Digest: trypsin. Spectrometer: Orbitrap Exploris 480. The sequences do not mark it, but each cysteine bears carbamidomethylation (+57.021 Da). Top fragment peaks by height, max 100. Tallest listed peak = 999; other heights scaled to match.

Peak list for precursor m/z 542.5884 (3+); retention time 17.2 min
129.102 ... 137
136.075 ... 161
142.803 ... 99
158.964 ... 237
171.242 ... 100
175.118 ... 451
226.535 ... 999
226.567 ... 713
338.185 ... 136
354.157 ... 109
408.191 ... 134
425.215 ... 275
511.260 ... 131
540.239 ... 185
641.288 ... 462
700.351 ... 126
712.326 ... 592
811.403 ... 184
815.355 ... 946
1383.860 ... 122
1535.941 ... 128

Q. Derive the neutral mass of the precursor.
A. The calculation (m/z − 1.00728) × 3 returns 1624.743 Da.

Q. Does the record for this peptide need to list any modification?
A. No modification to report.

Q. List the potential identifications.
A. IRDGSNGDVATDSYR
Confidence: 99%

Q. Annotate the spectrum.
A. immonium Y = 136.075 | y1 = 175.118 | y2 = 338.185 | b8 2+ = 408.191 | y3 = 425.215 | b5-H2O = 511.260 | y4 = 540.239 | y5 = 641.288 | b7 = 700.351 | y6 = 712.326 | y7 = 811.403 | b8 = 815.355

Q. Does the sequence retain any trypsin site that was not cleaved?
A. The peptide has 1, after R2.